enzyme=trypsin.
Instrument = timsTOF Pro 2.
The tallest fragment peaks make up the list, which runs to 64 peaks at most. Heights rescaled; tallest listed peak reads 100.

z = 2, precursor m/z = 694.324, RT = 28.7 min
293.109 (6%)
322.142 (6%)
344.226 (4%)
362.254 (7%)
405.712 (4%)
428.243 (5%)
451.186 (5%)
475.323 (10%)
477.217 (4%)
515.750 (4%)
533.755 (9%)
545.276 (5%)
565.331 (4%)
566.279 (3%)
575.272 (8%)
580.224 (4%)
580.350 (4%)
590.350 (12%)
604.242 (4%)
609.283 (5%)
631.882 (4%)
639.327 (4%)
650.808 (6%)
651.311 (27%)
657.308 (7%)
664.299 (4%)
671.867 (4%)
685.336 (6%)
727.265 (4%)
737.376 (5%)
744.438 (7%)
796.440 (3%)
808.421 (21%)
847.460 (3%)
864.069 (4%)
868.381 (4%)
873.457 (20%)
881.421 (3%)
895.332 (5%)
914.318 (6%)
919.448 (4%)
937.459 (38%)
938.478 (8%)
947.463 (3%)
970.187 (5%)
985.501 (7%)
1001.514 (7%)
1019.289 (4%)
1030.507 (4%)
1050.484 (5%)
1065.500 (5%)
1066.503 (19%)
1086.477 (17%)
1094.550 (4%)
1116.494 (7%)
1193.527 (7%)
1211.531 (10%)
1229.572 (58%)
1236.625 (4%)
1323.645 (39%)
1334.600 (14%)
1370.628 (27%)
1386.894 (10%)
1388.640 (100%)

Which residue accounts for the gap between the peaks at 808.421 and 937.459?
A difference of 129.038 is observed; it matches glutamate (E), residue mass 129.043.

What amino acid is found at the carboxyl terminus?
Lysine, written K.

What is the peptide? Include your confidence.
SAYQ[+0.9840]EAM[+15.9949]DISKK
Probability: 0.99
Competing matches: n/a

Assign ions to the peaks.
b3 322.142
y3-H2O 344.226
b4 451.186
y4 475.323
y9²⁺ 533.755
b5 580.224
y5 590.350
y11²⁺ 650.808
y6 737.376
y7 808.421
y8-H2O 919.448
y8 937.459
y9 1066.503
y10 1229.572

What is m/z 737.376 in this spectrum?
m/z 737.376 is y6: the last 6 residues (MDISKK), charge 1+.